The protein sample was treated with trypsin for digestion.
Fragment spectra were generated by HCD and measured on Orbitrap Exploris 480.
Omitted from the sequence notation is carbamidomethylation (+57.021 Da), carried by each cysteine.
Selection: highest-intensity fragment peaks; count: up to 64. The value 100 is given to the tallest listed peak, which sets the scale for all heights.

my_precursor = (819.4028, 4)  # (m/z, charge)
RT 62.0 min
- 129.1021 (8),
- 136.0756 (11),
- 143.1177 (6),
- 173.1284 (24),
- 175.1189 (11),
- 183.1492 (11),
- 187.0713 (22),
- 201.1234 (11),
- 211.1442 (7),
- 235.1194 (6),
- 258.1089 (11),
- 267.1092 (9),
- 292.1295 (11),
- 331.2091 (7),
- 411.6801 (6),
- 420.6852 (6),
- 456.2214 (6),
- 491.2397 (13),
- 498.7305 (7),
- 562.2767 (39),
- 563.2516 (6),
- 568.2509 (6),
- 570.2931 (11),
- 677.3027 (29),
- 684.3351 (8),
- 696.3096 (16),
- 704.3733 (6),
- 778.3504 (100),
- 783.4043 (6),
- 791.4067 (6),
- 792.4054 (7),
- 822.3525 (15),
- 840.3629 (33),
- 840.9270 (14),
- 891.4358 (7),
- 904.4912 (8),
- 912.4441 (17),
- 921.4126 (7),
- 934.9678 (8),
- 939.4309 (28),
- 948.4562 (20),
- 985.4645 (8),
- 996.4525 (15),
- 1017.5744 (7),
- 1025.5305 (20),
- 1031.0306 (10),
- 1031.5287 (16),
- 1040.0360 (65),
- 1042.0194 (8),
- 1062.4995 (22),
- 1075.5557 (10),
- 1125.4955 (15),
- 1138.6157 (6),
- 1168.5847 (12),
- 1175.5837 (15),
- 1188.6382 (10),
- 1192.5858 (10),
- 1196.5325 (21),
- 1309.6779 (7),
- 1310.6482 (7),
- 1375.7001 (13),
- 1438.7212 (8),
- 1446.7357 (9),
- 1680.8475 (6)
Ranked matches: {"EHGPFGASGVGEAPLTSPHASIINGITDACGVR": "almost certain"}
Monoisotopic mass: 3273.5837 Da
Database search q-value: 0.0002
Neutral mass: 3273.582 Da
Order not shown by the fragments: E1-H2, G3-F5, G6-A7, S8-G9, P14-L15, T16-S17, S21-I22, G31-V32
Ion assignments:
m/z 173.1284: internal SI-CO
m/z 175.1189: y1
m/z 183.1492: internal PL-CO
m/z 187.0713: internal GE
m/z 201.1234: internal SI
m/z 211.1442: internal PL
m/z 235.1194: internal PH
m/z 258.1089: internal GEA
m/z 267.1092: b2
m/z 331.2091: y3
m/z 411.6801: b9-H2O++
m/z 420.6852: b9++
m/z 491.2397: y4
m/z 498.7305: b11++
m/z 562.2767: y5
m/z 563.2516: b12++
m/z 568.2509: b5
m/z 677.3027: y6
m/z 696.3096: b7
m/z 778.3504: y7
m/z 792.4054: y15++
m/z 822.3525: b9-H2O
m/z 840.3629: b9
m/z 840.9270: y16++
m/z 891.4358: y8
m/z 921.4126: b10-H2O
m/z 934.9678: y18++
m/z 939.4309: b10
m/z 948.4562: y9
m/z 996.4525: b11
m/z 1031.0306: y20-H2O++
m/z 1031.5287: y20-NH3++
m/z 1040.0360: y20++
m/z 1062.4995: y10
m/z 1075.5557: y21++
m/z 1125.4955: b12
m/z 1168.5847: y23++
m/z 1175.5837: y11
m/z 1192.5858: b25++
m/z 1196.5325: b13
m/z 1375.7001: y13
m/z 1446.7357: y14
m/z 1680.8475: y16